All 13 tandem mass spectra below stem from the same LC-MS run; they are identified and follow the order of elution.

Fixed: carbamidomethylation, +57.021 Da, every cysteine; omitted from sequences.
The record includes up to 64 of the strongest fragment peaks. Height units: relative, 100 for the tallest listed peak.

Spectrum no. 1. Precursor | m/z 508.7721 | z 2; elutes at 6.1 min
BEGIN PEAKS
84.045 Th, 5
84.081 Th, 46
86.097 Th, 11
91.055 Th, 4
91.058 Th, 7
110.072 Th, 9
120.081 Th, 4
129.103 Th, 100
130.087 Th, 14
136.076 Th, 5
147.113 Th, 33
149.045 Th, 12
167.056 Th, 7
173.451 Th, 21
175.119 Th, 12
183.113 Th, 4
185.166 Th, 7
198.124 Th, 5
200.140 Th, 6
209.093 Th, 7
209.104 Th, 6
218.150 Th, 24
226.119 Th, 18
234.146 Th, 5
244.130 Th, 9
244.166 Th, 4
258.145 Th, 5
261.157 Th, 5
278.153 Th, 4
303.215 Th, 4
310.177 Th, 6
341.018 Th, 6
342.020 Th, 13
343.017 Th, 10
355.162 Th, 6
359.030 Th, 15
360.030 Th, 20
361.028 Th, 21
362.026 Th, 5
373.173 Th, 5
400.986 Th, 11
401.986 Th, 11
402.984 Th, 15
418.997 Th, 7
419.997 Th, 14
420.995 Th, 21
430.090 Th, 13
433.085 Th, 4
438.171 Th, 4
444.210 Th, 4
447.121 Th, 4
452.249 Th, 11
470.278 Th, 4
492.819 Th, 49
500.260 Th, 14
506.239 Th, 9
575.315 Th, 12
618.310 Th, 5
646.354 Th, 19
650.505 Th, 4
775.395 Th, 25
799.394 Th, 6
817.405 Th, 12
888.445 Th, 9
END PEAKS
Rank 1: KAAQAAEEAK, 0.98
Error: -0.2 ppm; Order not shown by the fragments: A3-Q4, A6-E8
Fragment ions: y(1)-H2O at 129.103, immonium K-NH3 at 84.081, y(1) at 147.113, y(2) at 218.150, y(1)-NH3 at 130.087, precursor-NH3^2 at 500.260, y(8) at 817.405, y(9) at 888.445, b(8) at 799.394, b(2) at 200.140, immonium E-H2O at 84.045, y(6) at 618.310, b(2)-NH3 at 183.113, b(5) at 470.278

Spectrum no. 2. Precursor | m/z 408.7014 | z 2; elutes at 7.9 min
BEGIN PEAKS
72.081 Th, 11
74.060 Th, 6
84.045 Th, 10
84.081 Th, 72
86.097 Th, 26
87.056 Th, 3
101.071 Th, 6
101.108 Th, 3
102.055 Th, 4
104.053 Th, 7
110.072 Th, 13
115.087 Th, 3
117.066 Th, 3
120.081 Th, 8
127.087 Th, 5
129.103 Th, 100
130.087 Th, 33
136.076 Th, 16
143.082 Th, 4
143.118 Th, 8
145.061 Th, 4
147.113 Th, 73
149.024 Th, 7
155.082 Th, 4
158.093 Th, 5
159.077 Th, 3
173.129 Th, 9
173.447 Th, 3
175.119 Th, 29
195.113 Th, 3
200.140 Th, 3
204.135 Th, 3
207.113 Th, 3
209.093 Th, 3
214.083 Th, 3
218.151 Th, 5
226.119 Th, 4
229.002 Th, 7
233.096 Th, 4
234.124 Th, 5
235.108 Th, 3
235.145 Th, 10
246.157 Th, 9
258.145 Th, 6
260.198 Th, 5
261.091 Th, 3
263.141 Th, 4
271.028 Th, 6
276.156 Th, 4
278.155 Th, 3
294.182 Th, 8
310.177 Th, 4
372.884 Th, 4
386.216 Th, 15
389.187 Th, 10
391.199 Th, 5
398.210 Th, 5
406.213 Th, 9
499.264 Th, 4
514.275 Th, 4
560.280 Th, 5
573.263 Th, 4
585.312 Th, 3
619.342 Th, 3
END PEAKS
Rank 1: SGSAQPNR, 0.90
Error: -0.4 ppm; Order not shown by the fragments: S1-G2, P6-N7
Fragment ions: y(1) at 175.119, y(3) at 386.216, immonium Q-NH3 at 84.045, immonium Q at 101.071, y(1)-NH3 at 158.093, b(2) at 145.061, y(4) at 514.275, immonium N at 87.056, y(5) at 585.312, a(2) at 117.066, b(3)-H2O at 214.083

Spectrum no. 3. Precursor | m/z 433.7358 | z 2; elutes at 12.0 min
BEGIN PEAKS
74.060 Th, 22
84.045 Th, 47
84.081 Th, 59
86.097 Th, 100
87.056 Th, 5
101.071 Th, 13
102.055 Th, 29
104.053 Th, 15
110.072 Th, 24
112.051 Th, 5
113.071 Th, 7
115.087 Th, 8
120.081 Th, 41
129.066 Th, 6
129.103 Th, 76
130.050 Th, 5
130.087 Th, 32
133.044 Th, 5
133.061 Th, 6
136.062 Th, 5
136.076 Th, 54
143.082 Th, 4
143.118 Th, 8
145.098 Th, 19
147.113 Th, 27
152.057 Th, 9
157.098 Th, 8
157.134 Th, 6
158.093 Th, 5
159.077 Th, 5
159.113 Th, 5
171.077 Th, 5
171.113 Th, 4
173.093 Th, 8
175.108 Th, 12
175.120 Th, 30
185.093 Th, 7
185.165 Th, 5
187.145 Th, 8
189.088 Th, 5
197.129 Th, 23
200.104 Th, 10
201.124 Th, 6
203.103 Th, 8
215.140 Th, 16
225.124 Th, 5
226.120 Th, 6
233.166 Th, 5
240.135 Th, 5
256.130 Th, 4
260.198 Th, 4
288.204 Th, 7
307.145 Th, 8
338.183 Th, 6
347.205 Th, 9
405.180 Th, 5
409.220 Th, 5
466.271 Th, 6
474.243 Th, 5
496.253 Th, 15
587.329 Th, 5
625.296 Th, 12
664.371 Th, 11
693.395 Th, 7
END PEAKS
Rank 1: TTSSVMIK, 0.85
Error: -1.0 ppm; Order not shown by the fragments: S3-M6
Fragment ions: immonium L/I at 86.097, y(1)-H2O at 129.103, immonium K-NH3 at 84.081, y(1)-NH3 at 130.087, y(1) at 147.113, a(1) at 74.060, immonium M at 104.053, a(2) at 175.108, y(6) at 664.371, b(2) at 203.103, b(2)-H2O at 185.093, int. SSVM at 405.180, y(2) at 260.198

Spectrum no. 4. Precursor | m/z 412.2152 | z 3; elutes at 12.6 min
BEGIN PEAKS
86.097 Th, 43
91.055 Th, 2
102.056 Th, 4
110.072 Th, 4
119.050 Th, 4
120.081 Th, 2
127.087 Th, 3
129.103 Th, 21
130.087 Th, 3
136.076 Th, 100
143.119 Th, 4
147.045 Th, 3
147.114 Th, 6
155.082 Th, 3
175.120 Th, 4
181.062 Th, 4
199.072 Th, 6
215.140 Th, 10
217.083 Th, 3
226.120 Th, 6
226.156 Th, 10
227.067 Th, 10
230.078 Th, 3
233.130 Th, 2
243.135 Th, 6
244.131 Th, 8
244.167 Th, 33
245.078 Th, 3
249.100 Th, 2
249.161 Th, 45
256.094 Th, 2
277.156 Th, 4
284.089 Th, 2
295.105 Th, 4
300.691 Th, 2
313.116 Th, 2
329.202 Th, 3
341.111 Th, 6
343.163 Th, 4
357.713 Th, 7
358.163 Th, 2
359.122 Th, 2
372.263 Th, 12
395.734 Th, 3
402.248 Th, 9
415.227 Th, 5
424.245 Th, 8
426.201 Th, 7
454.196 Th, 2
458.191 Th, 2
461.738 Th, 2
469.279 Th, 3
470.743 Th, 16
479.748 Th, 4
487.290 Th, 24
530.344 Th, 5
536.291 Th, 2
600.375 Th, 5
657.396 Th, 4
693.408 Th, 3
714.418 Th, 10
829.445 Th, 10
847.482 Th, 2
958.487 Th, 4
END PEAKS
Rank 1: YIEDGGIDKPK, 0.99
Error: -0.3 ppm; Order not shown by the fragments: none
Fragment ions: immonium Y at 136.076, a(2) at 249.161, immonium L/I at 86.097, y(2) at 244.167, y(4) at 487.290, y(1)-H2O at 129.103, y(9)-H2O^2 at 470.743, y(3) at 372.263, y(7) at 714.418, int. ED-H2O at 227.067, int. IE-CO at 215.140, y(2)-H2O at 226.156, y(8) at 829.445, int. DK at 244.131, y(7)^2 at 357.713, y(1) at 147.114, int. IE at 243.135, y(8)^2 at 415.227, y(5) at 600.375, int. DGGI at 343.163, y(6) at 657.396, immonium E at 102.056, b(2) at 277.156, y(9)^2 at 479.748, y(9) at 958.487, int. ED-CO at 217.083, y(1)-NH3 at 130.087, int. DGG at 230.078, y(4)-H2O at 469.279, y(6)^2 at 329.202, int. ED at 245.078, y(5)^2 at 300.691, y(10)^2 at 536.291, int. IED at 358.163, int. EDGG at 359.122

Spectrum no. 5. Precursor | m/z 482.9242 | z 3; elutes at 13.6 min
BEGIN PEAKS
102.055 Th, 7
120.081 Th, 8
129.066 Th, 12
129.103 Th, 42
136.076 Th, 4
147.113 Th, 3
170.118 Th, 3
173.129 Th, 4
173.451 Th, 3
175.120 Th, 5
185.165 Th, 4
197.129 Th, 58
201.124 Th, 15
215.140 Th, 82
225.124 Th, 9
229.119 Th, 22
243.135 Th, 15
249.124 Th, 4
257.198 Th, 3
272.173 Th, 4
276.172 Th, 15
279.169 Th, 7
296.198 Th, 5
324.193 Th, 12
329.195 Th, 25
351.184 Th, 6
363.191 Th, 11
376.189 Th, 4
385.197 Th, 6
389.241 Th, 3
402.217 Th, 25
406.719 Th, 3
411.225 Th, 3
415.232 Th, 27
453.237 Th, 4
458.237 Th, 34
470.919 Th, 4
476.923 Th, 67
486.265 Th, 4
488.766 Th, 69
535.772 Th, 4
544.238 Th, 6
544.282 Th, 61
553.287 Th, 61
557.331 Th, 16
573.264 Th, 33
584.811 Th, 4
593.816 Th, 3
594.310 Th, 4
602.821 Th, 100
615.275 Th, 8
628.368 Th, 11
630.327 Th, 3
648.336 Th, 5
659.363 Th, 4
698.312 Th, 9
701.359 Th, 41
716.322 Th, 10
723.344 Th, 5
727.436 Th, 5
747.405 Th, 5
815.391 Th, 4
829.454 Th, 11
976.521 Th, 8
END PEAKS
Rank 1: EIVEFKKDEGPR, 0.99
Error: -0.5 ppm; Order not shown by the fragments: none
Fragment ions: y(10)^2 at 602.821, a(2) at 215.140, y(8)^2 at 488.766, precursor-H2O^3 at 476.923, y(9)-H2O^2 at 544.282, y(9)^2 at 553.287, y(6) at 701.359, y(4) at 458.237, y(5) at 573.264, y(7)^2 at 415.232, y(3) at 329.195, y(10)^3 at 402.217, int. VE at 229.119, b(2) at 243.135, int. VE-CO at 201.124, int. FK at 276.172, b(3)-H2O at 324.193, y(7) at 829.454, b(2)-H2O at 225.124, immonium F at 120.081, y(8) at 976.521, a(1) at 102.055, y(6)^2 at 351.184, y(1) at 175.120, y(11)^2 at 659.363, y(10)-NH3^2 at 594.310, int. VEF at 376.189, b(8)-H2O^2 at 486.265, y(2) at 272.173, b(4)-H2O at 453.237, y(10)-H2O^2 at 593.816, y(7)-NH3^2 at 406.719, int. KK at 257.198
Another precursor seems to contribute: REEEATVAPAIEK/3 at m/z 481.59, with y(1) at 147.113, y(3) at 389.241, b(4) at 544.238, y(5) at 557.331, b(5) at 615.275, y(6) at 628.368, b(6) at 716.322, y(7) at 727.436, b(7) at 815.391

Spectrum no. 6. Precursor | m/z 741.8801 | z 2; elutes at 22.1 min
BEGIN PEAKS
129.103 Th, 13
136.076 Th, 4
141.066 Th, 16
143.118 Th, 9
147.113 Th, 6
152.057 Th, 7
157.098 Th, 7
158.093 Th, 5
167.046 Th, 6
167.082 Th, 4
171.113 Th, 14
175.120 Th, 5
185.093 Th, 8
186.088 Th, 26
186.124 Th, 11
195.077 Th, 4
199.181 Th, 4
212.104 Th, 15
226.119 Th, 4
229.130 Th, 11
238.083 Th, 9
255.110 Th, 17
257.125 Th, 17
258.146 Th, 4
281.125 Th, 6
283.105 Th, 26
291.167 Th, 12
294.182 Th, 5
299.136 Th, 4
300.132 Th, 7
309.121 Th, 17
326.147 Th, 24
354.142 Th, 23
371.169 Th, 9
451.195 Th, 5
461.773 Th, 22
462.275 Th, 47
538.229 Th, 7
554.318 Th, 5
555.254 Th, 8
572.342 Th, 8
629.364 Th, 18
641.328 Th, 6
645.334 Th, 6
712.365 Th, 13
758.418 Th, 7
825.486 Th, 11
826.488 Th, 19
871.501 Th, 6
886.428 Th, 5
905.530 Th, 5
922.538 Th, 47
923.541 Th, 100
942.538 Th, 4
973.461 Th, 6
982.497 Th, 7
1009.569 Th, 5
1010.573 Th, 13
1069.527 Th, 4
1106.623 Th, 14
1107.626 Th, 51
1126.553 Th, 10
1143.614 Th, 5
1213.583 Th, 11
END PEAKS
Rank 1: VAVSGSGNVATYTTR, 0.90
Error: -1.2 ppm; Order not shown by the fragments: V1-A2, G7-V9, T11-T14
Fragment ions: b(2) at 171.113, y(6) at 712.365, y(12) at 1213.583, y(11) at 1126.553, a(2) at 143.118, y(9) at 982.497, y(5) at 641.328, y(1) at 175.120, y(1)-NH3 at 158.093, immonium Y at 136.076, y(10) at 1069.527

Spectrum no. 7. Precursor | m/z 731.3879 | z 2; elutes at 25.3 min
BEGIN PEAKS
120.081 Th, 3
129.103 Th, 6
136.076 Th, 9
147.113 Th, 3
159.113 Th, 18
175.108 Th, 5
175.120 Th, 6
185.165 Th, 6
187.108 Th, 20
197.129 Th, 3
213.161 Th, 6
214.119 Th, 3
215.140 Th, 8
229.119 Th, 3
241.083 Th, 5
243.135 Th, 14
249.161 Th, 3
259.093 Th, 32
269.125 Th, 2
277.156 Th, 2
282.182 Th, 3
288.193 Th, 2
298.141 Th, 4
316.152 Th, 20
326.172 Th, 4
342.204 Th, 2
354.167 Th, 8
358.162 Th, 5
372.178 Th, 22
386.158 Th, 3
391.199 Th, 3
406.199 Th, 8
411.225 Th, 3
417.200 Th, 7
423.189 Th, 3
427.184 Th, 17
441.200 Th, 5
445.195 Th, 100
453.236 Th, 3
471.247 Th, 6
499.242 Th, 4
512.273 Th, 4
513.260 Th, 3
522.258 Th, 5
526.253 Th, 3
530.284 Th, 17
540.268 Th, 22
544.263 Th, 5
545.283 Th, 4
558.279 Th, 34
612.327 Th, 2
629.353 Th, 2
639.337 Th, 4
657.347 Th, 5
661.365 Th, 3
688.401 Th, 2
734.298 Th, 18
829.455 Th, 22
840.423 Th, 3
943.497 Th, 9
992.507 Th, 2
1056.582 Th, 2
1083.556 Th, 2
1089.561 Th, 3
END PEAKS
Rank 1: LEYLNPAGSVKDR, 0.90
Error: -0.7 ppm; Order not shown by the fragments: L1-E2, P6-A7, G8-D12
Fragment ions: y(8) at 829.455, b(2) at 243.135, y(9) at 943.497, immonium Y at 136.076, b(3) at 406.199, a(2) at 215.140, y(1) at 175.120, b(8)-H2O at 840.423, y(6) at 661.365, y(10) at 1056.582

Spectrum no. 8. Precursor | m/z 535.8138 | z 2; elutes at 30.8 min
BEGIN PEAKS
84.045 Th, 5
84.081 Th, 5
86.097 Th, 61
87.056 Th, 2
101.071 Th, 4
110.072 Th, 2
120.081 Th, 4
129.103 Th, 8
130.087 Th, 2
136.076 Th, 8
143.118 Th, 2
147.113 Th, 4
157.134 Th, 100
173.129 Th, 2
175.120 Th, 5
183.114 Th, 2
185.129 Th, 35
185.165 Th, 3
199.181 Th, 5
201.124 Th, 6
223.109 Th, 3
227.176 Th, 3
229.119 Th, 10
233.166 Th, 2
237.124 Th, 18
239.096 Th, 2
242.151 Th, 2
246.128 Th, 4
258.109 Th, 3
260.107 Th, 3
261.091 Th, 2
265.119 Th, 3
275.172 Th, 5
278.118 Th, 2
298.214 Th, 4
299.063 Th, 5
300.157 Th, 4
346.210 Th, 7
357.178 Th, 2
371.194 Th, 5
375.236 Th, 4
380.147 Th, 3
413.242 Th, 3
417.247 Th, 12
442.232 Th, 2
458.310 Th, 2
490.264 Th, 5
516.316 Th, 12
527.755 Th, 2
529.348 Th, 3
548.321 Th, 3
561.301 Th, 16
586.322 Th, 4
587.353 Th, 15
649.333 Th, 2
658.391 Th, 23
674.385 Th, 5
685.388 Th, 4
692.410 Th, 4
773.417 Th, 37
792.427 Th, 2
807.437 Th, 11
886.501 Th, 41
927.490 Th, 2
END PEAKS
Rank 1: AILDAAVAAGAK, 0.99
Error: -0.1 ppm; Order not shown by the fragments: A1-I2, G10-A11
Fragment ions: a(2) at 157.134, immonium L/I at 86.097, y(10) at 886.501, y(9) at 773.417, b(2) at 185.129, y(8) at 658.391, y(7) at 587.353, y(5) at 417.247, y(6) at 516.316, int. LD at 229.119, y(1)-H2O at 129.103, y(4) at 346.210, y(2)-NH3 at 201.124, int. IL-CO at 199.181, immonium K-NH3 at 84.081, int. LDAA at 371.194, y(3) at 275.172, int. LDA at 300.157, b(3) at 298.214, y(1) at 147.113, int. DAA at 258.109, int. IL at 227.176, b(4) at 413.242, int. AAV at 242.151, y(1)-NH3 at 130.087, int. DAAV at 357.178
Another precursor seems to contribute: KALESGVNQLADTVR/3 at m/z 534.29, with y(1) at 175.120, y(3) at 375.236, y(4) at 490.264, y(5) at 561.301, b(6) at 586.322, y(6) at 674.385, b(7) at 685.388, b(9) at 927.490

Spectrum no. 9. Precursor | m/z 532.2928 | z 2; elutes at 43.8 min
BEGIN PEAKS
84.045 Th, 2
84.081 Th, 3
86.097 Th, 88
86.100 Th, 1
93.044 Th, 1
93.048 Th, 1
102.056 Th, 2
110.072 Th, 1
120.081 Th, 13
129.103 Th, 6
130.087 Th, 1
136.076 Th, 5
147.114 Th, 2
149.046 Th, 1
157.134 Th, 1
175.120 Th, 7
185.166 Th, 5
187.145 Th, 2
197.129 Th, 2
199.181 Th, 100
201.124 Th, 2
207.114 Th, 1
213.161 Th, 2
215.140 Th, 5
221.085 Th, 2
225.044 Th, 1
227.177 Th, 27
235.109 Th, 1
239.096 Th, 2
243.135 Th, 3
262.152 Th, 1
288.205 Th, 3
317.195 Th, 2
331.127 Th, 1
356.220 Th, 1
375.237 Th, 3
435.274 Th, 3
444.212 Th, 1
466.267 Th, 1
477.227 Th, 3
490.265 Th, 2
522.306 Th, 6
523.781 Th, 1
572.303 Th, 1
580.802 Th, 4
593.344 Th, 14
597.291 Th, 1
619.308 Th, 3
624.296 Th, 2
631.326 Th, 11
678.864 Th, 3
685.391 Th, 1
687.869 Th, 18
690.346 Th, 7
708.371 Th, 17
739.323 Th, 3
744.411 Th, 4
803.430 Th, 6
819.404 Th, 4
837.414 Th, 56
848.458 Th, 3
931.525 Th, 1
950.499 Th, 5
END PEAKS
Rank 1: LIEDASFLR, 0.99
Error: +0.1 ppm; Order not shown by the fragments: none
Fragment ions: a(2) at 199.181, immonium L/I at 86.097, y(7) at 837.414, b(2) at 227.177, y(6) at 708.371, y(5) at 593.344, immonium F at 120.081, y(1) at 175.120, y(4) at 522.306, int. IE-CO at 215.140, y(8) at 950.499, y(7)-H2O at 819.404, int. IE at 243.135, y(3) at 435.274, y(2) at 288.205, immonium E-H2O at 84.045, immonium E at 102.056, int. SF at 235.109, b(3) at 356.220, precursor-NH3^2 at 523.781, int. SF-CO at 207.114

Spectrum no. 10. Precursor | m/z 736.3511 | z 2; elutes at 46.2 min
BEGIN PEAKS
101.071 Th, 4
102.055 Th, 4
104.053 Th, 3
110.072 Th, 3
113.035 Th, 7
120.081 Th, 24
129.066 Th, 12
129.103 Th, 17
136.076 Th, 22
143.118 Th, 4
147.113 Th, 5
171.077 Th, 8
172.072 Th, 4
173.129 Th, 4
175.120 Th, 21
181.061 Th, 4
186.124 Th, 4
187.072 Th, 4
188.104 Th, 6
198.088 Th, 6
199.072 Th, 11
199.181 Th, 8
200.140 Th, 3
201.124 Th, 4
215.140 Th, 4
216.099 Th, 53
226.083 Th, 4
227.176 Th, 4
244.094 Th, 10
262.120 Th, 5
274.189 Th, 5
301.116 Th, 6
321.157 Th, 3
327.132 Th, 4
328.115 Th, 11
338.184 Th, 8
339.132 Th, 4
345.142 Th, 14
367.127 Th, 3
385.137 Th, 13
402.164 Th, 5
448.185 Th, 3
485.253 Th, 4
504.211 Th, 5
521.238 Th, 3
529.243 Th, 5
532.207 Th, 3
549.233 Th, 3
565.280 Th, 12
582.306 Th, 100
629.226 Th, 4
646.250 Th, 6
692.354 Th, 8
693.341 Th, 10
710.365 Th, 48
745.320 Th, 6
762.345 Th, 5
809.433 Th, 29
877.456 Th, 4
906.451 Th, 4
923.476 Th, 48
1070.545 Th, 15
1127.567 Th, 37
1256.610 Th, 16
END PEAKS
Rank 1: TNEGFNVQPFYR, 0.99
Error: -1.0 ppm; Order not shown by the fragments: T1-N2
Fragment ions: y(4) at 582.306, b(2) at 216.099, y(7) at 923.476, y(5) at 710.365, y(9) at 1127.567, y(6) at 809.433, immonium F at 120.081, immonium Y at 136.076, y(1) at 175.120, y(10) at 1256.610, y(8) at 1070.545, b(3) at 345.142, b(4)-NH3 at 385.137, y(4)-NH3 at 565.280, b(3)-NH3 at 328.115, b(2)-NH3 at 199.072, int. NE at 244.094, y(5)-NH3 at 693.341, y(2) at 338.184, b(7)-NH3 at 745.320, int. NEG at 301.116, b(2)-H2O at 198.088, b(6)-NH3 at 646.250, a(2) at 188.104, b(4) at 402.164, b(7) at 762.345, int. FN at 262.120, int. NE-H2O at 226.083, y(3) at 485.253, int. EG at 187.072, y(7)-NH3 at 906.451, immonium E at 102.055, b(3)-H2O at 327.132, immonium Q at 101.071, b(5) at 549.233, int. NEGF at 448.185, y(2)-NH3 at 321.157, b(5)-NH3 at 532.207, a(5) at 521.238

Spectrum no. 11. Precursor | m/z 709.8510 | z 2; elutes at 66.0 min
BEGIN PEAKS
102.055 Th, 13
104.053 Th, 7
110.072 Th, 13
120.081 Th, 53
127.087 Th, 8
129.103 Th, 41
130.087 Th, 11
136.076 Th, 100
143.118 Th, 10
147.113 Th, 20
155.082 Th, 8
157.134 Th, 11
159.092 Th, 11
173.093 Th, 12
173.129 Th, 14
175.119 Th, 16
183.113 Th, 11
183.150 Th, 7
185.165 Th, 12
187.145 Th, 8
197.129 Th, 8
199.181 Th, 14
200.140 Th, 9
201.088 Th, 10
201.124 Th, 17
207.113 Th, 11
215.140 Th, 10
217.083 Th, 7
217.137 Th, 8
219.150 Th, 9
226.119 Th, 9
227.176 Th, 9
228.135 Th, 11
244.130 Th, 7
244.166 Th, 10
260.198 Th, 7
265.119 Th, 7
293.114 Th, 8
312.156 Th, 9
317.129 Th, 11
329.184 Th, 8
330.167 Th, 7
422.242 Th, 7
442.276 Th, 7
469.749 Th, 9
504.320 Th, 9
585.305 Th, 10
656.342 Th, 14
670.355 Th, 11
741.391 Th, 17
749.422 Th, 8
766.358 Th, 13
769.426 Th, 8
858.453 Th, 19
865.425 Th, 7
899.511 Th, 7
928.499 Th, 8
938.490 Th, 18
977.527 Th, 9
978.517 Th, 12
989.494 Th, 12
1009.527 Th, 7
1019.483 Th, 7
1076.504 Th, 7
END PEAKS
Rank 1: AMNLMGMEVGPLR, 0.90
Error: -0.4 ppm; Order not shown by the fragments: A1-N3, G6-V9, G10-L12
Fragment ions: y(8) at 858.453, y(1) at 175.119, immonium E at 102.055, y(9) at 989.494, b(3) at 317.129, immonium M at 104.053, y(4) at 442.276
Another precursor seems to contribute: LSEIDLSGTPFLK/2 at m/z 710.39, with y(1) at 147.113, b(2) at 201.124, y(2) at 260.198, b(3) at 330.167, y(4) at 504.320, y(7) at 749.422, y(9) at 977.527

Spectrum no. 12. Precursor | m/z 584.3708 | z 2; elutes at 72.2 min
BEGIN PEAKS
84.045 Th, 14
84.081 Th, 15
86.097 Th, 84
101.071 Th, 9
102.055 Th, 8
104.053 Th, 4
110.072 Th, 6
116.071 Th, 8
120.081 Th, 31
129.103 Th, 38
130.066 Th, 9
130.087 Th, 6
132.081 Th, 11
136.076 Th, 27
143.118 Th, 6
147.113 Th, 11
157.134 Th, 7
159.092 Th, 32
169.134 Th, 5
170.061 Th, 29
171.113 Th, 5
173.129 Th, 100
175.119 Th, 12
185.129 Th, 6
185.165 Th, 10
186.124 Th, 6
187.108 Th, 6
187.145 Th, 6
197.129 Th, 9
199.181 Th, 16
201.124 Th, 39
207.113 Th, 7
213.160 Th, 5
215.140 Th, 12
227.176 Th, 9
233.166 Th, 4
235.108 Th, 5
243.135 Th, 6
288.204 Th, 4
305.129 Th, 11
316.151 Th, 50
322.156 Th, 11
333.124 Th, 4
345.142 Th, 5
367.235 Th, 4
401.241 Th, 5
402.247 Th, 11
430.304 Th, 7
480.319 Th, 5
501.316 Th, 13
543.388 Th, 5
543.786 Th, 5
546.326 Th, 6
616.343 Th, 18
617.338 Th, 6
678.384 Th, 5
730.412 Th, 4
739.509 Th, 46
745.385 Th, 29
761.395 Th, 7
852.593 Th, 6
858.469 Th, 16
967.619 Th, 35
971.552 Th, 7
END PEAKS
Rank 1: TVDLPVIGIIK, 0.99
Error: -0.4 ppm; Order not shown by the fragments: T1-V2, P5-V6, G8-I10
Fragment ions: a(2) at 173.129, immonium L/I at 86.097, b(3) at 316.151, y(7) at 739.509, b(2) at 201.124, y(1)-H2O at 129.103, y(9) at 967.619, int. II-CO at 199.181, immonium K-NH3 at 84.081, y(1) at 147.113, int. VI-CO at 185.165, int. II at 227.176, int. PV at 197.129, y(4) at 430.304, y(8) at 852.593, int. IG-CO at 143.118, y(1)-NH3 at 130.087, int. PV-CO at 169.134, y(5) at 543.388, int. IG at 171.113, int. PVIGI at 480.319, int. VI at 213.160, int. PVIG at 367.235

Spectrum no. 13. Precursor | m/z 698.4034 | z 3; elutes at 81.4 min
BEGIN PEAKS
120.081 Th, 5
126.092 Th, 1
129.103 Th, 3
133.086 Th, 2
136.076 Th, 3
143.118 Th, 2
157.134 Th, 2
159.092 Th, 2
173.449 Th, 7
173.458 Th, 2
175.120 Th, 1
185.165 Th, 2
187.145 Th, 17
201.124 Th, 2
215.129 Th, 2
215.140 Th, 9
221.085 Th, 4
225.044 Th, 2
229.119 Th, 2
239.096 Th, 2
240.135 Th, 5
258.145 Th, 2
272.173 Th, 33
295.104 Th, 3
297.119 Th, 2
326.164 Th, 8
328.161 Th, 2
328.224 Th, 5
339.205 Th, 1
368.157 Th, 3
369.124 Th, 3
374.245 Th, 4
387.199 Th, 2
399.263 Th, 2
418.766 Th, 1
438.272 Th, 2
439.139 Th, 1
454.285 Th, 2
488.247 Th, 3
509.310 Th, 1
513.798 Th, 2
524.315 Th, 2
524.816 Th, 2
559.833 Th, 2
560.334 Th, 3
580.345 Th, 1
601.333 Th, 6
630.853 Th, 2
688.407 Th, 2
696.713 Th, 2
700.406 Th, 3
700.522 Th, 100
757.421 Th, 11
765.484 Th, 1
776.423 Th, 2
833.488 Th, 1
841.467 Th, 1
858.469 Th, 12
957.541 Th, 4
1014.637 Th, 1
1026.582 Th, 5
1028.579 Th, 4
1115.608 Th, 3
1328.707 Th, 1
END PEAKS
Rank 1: TILAGPLVAAASAVTGVLTDPR, 0.99
Error: -0.4 ppm; Order not shown by the fragments: T1-I2, G5-V8
Fragment ions: y(2) at 272.173, a(2) at 187.145, y(8) at 858.469, y(7) at 757.421, b(2) at 215.140, y(5) at 601.333, b(3) at 328.224, int. SAV-H2O at 240.135, y(9) at 957.541, y(10) at 1028.579, y(11) at 1115.608, y(6) at 700.406, y(4) at 488.247, b(5)-H2O at 438.272, y(3) at 387.199, int. SAV at 258.145, b(4) at 399.263, y(14) at 1328.707, int. LAGP at 339.205, b(8) at 765.484, y(1) at 175.120

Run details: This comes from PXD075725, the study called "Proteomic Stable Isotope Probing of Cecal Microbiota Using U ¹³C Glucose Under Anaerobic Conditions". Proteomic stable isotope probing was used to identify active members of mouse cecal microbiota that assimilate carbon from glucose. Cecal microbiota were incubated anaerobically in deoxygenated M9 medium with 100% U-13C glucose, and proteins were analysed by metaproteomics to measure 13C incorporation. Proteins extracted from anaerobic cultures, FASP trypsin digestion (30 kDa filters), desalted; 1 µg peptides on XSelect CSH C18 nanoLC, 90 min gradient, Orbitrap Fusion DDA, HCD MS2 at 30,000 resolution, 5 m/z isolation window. Proteolysis was carried out with trypsin. Instrument: Orbitrap Fusion Lumos (fragmentation by HCD).